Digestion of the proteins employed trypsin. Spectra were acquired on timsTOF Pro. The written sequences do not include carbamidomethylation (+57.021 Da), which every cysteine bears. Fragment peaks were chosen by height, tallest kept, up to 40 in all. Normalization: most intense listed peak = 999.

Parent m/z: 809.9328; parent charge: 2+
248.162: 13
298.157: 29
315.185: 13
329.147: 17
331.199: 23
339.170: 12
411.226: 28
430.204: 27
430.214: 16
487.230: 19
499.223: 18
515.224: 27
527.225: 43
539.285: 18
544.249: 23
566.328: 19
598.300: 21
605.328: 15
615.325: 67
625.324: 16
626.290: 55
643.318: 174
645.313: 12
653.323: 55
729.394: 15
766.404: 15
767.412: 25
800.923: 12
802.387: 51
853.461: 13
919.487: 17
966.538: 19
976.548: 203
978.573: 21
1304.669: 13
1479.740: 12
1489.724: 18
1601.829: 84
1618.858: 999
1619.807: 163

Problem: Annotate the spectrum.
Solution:
- 248.162: y2
- 411.226: y3
- 539.285: y4
- 653.323: y5
- 766.404: y6
- 976.548: y8
- 1304.669: y11
- 315.185: b2
- 430.204: b3
- 544.249: b4
- 643.318: b5
- 853.461: b7
- 966.538: b8
- 298.157: b2-NH3
- 527.225: b4-NH3
- 626.290: b5-NH3
- 615.325: a5
- 800.923: prec-H2O^2
- 1618.858: prec
- 329.147: internal DNV
- 515.224: internal WDNV
- 566.328: internal PILNQ
- 729.394: internal PILNQY

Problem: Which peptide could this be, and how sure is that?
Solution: KWDNVPILNQYTK
Confidence: secure

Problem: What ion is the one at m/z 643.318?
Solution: The ion observed at m/z 643.318 is b5. It represents the first 5 residues (KWDNV), charge 1+.